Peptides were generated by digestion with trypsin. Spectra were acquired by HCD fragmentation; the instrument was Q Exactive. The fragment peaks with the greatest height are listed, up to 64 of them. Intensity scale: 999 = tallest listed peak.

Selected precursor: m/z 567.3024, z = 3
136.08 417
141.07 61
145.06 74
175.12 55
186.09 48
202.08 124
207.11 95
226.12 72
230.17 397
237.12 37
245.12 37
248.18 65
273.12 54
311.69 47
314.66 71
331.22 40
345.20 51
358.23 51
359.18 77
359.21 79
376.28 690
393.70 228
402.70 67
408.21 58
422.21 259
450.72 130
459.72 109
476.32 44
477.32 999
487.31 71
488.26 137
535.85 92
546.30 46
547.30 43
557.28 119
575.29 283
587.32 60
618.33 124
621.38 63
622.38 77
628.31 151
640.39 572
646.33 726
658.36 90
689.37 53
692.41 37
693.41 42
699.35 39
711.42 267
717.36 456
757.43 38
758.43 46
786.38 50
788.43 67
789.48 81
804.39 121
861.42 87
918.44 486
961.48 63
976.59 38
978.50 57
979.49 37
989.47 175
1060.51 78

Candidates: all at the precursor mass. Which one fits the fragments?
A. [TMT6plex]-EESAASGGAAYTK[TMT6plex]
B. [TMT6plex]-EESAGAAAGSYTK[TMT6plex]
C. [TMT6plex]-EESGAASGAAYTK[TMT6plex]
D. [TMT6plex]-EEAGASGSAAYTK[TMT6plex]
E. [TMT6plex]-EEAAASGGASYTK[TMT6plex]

The answer is [TMT6plex]-EESAASGGAAYTK[TMT6plex], option A. Looking at matched b and y ions, we get 14 for A, 8 for B, 11 for C, 9 for D and 6 for E.

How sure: high, 99%
Ions assigned: imm(Y) (136.08); SG internal (145.06); GGA internal (186.09); SGG internal (202.08); tag ion (230.17); ASGG internal (273.12); y_3-H2O^2 (311.69); a_1 (331.22); b_1 (359.21); y_1 (376.28); y_2 (477.32); b_2 (488.26); a_3 (547.30); b_3-H2O (557.28); b_3 (575.29); a_4 (618.33); y_3-H2O (622.38); b_4-H2O (628.31); y_3 (640.39); b_4 (646.33); a_5 (689.37); y_4-H2O (693.41); b_5-H2O (699.35); y_4 (711.42); b_5 (717.36); b_6-H2O (786.38); b_6 (804.39); b_7 (861.42); b_8 (918.44); a_9 (961.48); b_9 (989.47); b_10 (1060.51)